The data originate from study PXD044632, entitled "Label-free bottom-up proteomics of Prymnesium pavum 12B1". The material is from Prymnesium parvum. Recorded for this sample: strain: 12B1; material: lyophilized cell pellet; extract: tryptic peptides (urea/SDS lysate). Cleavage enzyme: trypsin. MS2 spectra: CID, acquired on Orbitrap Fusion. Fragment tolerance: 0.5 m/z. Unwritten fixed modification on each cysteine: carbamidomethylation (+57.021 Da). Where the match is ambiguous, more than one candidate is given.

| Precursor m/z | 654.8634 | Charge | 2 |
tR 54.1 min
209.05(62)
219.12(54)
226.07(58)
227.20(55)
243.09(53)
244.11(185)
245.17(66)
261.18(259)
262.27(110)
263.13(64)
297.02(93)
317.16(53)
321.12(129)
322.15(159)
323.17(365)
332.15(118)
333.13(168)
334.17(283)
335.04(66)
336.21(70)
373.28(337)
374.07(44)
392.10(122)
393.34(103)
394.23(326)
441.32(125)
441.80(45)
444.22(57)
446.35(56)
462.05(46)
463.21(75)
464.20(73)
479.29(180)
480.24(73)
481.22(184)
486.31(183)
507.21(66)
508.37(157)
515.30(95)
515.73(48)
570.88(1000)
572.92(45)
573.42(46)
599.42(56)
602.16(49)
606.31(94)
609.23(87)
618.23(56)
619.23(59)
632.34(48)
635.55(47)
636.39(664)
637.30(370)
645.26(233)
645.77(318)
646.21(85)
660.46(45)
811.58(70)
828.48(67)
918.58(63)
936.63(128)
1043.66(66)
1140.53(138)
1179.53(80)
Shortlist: {"PAPSQQTLLPTR": "99%"}
Mods: none
Theoretical neutral mass: 1307.7197 Da
Precursor mass error: -5.7 ppm
Intensity explained: 33%
Bond coverage: 8 of 11
Source protein: Glycosyltransferase family 28 N-terminal domain-containing protein (AB1Y20_003519, A0AB34J427)
Position in protein: 2-13
Protein's organism: Prymnesium parvum
Order not shown by the fragments: S4-Q5, P10-R12
Annotation: [(373.28, "y3"), (486.31, "y4"), (599.42, "y5"), (828.48, "y7"), (1043.66, "y9"), (1140.53, "y10"), (570.88, "y10^2"), (606.31, "y11^2"), (481.22, "b5"), (609.23, "b6"), (936.63, "b9"), (811.58, "y7-NH3"), (463.21, "b5-H2O"), (918.58, "b9-H2O"), (645.77, "precursor-H2O^2")]